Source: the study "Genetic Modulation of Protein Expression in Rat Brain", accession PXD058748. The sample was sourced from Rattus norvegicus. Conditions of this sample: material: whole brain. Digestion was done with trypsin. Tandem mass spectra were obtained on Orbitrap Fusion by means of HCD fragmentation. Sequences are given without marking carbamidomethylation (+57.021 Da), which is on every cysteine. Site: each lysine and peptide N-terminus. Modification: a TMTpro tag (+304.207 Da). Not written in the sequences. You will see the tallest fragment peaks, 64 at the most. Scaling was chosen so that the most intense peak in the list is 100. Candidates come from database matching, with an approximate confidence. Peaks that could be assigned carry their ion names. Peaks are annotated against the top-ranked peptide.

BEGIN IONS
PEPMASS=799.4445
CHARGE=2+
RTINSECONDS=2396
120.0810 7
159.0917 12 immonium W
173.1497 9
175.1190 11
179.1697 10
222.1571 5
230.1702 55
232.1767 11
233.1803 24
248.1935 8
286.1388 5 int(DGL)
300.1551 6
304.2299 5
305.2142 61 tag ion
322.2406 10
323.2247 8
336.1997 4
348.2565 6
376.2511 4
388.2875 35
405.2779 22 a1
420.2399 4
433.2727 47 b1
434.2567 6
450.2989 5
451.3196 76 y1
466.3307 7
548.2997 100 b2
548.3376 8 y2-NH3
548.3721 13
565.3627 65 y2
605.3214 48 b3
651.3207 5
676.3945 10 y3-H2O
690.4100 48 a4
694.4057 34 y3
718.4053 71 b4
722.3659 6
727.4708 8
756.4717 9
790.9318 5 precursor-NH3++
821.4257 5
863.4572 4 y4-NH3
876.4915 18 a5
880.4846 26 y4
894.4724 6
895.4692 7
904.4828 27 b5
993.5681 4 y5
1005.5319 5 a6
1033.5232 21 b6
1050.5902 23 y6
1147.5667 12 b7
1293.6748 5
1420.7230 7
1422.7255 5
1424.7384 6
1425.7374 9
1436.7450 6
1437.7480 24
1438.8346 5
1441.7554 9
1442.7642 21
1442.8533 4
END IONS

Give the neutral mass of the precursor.
1596.874 Da; that is (m/z − 1.00728) times 2.

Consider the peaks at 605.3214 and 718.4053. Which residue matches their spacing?
A difference of 113.0839 is observed; it matches leucine or isoleucine (L/I), residue mass 113.0841.

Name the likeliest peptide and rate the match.
QDGLWENK
Confidence in the match: 99%
Lower-ranked matches: none in contention